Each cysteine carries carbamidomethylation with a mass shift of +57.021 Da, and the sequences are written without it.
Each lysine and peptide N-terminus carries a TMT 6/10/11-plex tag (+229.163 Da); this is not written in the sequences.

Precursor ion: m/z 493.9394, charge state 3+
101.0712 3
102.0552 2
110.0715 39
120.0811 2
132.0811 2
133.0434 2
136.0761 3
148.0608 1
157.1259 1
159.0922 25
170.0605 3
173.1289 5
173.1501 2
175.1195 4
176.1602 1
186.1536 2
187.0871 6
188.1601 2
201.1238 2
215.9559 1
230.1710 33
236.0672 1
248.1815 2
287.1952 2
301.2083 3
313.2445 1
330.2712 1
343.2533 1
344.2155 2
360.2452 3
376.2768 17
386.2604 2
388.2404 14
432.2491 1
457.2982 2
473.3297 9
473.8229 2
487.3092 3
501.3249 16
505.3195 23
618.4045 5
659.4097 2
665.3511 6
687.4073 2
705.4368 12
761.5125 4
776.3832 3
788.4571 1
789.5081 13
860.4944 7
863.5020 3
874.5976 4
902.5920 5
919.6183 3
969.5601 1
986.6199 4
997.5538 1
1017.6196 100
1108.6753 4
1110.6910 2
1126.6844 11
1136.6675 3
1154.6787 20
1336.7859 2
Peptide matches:
1. GTLWQCKE: 99%
PTMs: only the fixed ones
Elemental formula: C60[13C]8H108N14[15N]2O18S
Theoretical neutral mass: 1478.7957 Da
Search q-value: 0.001
Protein match: tRNA (guanine(6)-N(2))-methyltransferase THUMP3 (THUMPD3, Q9BV44)
Location: 500-507
Species: Homo sapiens
Measured neutral mass: 1478.796 Da
Assignments: 101.07 (immonium Q); 102.06 (immonium E); 133.04 (immonium C(cam)); 148.06 (y1); 159.09 (immonium W); 230.17 (tag ion); 287.20 (b1); 360.25 (a2); 388.24 (b2); 473.33 (a3); 487.31 (y2-H2O); 501.32 (b3); 505.32 (y2); 659.41 (a4); 665.35 (y3); 687.41 (b4); 776.38 (y4-NH3)

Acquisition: Species of origin: Homo sapiens. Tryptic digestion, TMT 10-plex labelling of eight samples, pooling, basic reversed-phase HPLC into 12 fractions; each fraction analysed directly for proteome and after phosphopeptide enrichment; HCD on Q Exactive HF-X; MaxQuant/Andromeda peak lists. Sample conditions: strain: iPSC line with NKX2-1 GFP and SFTPC tdTomato reporters; material: iPSC-derived alveolar epithelial type 2 cells; genotype: doxycycline-inducible KRAS G12D in AAVS1; extract: whole proteome; tmt mix: doxycycline vs vehicle. Digest: trypsin. The mass spectrometer was Q Exactive HF-X. The software merged each recognised isotope cluster into one peak at charge 1.